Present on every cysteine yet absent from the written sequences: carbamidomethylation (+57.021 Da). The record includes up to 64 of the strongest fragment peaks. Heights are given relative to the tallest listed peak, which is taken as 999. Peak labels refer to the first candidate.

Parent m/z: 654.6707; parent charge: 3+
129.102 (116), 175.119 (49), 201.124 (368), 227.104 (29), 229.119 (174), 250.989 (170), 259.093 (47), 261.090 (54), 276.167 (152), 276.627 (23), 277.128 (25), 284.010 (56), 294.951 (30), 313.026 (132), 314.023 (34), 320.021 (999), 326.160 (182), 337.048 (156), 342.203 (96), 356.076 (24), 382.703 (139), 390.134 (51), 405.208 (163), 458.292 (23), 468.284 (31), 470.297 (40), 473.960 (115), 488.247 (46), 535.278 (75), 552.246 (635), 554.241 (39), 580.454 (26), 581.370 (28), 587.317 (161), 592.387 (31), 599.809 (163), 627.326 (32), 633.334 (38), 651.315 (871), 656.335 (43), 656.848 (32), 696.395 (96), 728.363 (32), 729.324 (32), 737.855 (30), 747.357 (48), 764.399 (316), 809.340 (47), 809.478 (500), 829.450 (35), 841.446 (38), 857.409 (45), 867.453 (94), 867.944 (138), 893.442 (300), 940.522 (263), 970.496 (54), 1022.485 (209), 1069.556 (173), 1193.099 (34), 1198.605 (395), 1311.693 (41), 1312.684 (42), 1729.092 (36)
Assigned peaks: 175.119 is y_1 +R, 276.167 is y_2 +T, 405.208 is y_3 +E, 552.246 is y_4 +M[+15.9949], 276.627 is y_4²⁺, 651.315 is y_5 +V, 326.160 is y_5²⁺, 764.399 is y_6 +I, 382.703 is y_6²⁺, 893.442 is y_7 +E, 1022.485 is y_8 +E, 867.453 is y_14²⁺, 229.119 is b_2 +DI, 342.203 is b_3 +L, 470.297 is b_4 +K, 696.395 is b_6 +PE, 809.478 is b_7 +I, 940.522 is b_8 +M, 1069.556 is b_9 +E, 1198.605 is b_10 +E, 599.809 is b_10²⁺, 1311.693 is b_11 +I, 488.247 is y_4-CH4SO, 587.317 is y_5-CH4SO, 737.855 is y_12-H2O²⁺, 201.124 is a_2, 633.334 is prec-CH4SO³⁺, 227.104 is internal PE, 259.093 is internal EE, 261.090 is internal ME, 390.134 is internal MEE, 468.284 is internal LKPE
Best hit: DILKPEIMEEIVM[+15.9949]ETR (secure, 99%)
Precursor error: +2.7 ppm; Share of listed intensity explained: 68%; Bonds covered: 13 of 15; From protein: Exosome complex component RRP4 (EXOSC2, Q13868); Species: Homo sapiens

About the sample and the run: Sample from Homo sapiens. The peptides result from digestion with trypsin. Precursor fragmentation: HCD.